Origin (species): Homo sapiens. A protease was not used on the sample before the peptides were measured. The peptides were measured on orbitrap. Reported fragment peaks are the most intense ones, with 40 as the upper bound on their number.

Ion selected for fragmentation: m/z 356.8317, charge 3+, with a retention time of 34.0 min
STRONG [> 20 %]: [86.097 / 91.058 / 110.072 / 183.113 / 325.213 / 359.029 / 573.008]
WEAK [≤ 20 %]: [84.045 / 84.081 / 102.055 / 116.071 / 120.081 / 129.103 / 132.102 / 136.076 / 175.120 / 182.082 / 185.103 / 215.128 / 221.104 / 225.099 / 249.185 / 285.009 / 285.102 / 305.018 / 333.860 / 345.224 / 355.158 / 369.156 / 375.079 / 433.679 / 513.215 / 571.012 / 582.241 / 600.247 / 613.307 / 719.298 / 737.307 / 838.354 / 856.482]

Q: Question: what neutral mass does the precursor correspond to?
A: 1067.473 Da; that is (m/z − 1.00728) times 3.

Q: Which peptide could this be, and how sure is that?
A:
1. M[+15.9949]HIDSHEAL, probability 0.99

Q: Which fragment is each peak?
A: 86.097 L/I immonium; 110.072 H immonium; 102.055 E immonium; 132.102 y1; 84.045 E-H2O immonium; 369.156 b6++; 433.679 b7++; 221.104 b2-CH4SO; 285.102 b2; 513.215 b4; 737.307 b6; 582.241 b5-H2O; 719.298 b6-H2O; 600.247 b5

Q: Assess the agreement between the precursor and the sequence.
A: A theoretical m/z of 356.8308 puts the error at +2.5 ppm.

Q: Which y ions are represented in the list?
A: y1.